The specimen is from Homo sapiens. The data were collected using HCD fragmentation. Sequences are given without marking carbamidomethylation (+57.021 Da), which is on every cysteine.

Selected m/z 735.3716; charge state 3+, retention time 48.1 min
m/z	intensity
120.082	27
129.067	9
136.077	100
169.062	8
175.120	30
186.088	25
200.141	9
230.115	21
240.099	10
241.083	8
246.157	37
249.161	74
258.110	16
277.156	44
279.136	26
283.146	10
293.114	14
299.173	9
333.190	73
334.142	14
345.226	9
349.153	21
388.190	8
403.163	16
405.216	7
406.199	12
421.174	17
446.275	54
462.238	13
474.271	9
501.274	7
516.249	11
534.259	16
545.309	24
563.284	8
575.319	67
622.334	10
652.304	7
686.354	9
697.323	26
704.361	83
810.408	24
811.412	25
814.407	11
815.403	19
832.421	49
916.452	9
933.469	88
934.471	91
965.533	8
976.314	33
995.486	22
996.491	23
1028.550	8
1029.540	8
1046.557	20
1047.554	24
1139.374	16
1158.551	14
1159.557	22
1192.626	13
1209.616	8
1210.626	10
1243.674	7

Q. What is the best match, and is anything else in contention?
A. LYEQYIGQYLTQEELSAR (confidence 0.99)

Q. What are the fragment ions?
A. immonium Y = 136.077, y8 isotope = 934.471, y8 = 933.469, y6 = 704.361, a2 = 249.161, y3 = 333.190, y5 = 575.319, y4 = 446.275, y7 = 832.421, b2 = 277.156, y2 = 246.157, y1 = 175.120, b5 = 697.323, int. GQ = 186.088, b6 = 810.408, y9 isotope = 1047.554, b8 isotope = 996.491, b8 = 995.486, int. TQ = 230.115, int. GQY = 349.153, y9 = 1046.557, int. YEQ = 421.174, b4 = 534.259, int. EQ = 258.110, int. YEQ-H2O = 403.163, b9 = 1158.551, int. YE = 293.114, int. QYIG = 462.238, b3 = 406.199, b4-H2O = 516.249, y7-H2O = 814.407, int. EQ-H2O = 240.099, y10 isotope = 1210.626, int. IGQ = 299.173, y6-H2O = 686.354, b3-H2O = 388.190, y10 = 1209.616, y9-H2O = 1028.550, int. QYI = 405.216

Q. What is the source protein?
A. Coiled-coil domain-containing protein 97 (CCDC97, Q96F63), residues 184 to 201.

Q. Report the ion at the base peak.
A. Peak at m/z 136.077, assigned immonium Y: the immonium ion of tyrosine.

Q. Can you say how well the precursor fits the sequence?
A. A theoretical m/z of 735.3672 puts the error at +6.0 ppm.